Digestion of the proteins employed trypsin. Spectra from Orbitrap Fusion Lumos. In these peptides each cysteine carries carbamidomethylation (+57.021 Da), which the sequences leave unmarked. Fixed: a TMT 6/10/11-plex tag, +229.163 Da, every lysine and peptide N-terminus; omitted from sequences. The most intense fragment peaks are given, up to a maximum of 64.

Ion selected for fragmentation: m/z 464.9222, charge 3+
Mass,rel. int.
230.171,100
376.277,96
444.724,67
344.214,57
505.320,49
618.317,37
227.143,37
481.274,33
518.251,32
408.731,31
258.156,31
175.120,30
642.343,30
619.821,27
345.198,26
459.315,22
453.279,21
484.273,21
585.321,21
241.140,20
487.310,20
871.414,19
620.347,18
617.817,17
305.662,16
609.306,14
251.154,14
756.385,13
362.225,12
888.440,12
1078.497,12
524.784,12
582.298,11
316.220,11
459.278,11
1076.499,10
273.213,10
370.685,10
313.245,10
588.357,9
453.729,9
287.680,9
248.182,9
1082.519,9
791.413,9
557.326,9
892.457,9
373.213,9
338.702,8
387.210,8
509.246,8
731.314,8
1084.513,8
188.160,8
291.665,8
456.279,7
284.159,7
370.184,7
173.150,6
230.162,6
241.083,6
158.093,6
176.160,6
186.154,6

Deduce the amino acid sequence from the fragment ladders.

The uncharged mass of the precursor at m/z 464.9222 (3+) is 1391.745 Da.

y series read C-terminus first; origin at water plus a proton (19.018):
y1 376.277: +357.259 = K(+229.16)
y2 505.320: +129.043 = E
y3 620.347: +115.027 = D
y5 791.413: +171.066 = a gap that may be G + N (this step gives no order)
y6 892.457: +101.044 = T
The whole peptide (MH+) lies 500.30 above the last y ion, matching a gap that may be D + R, after taking off the terminal +229.16 (this step gives no order)

b series, reading in from the N-terminus, initial value a proton (1.007):
b1 345.198: +344.191 = D with the terminal +229.16
b ion 888.440: +543.242 = a gap, left open
From the end of the b ladder to the whole peptide (MH+, less water): 486.30 = a gap that may be E + K(+229.16) (this step gives no order)

Given the precursor mass, the b ion at 345.198 and the y ion at 892.457 break bonds that are 156.10 apart: R

What the steps support is DRT(171.066 Da)DEK; they leave the rest open.

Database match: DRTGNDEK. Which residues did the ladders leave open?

171.066 = GN (calculated 171.064)
Whole peptide: calculated 1391.741 Da, measured 1391.745.

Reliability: 99%
Explained peaks:
| m/z | ion |
|---|---|
| 230.171 | tag ion |
| 251.154 | b2++ |
| 345.198 | b1+ |
| 376.277 | y1+ |
| 387.210 | b5++ |
| 444.724 | b6++ |
| 484.273 | b2-NH3+ |
| 487.310 | y2-H2O+ |
| 505.320 | y2+ |
| 509.246 | b7++ |
| 524.784 | y7++ |
| 585.321 | b3-NH3+ |
| 620.347 | y3+ |
| 642.343 | b4-NH3+ |
| 756.385 | b5-NH3+ |
| 791.413 | y5+ |
| 871.414 | b6-NH3+ |
| 888.440 | b6+ |
| 892.457 | y6+ |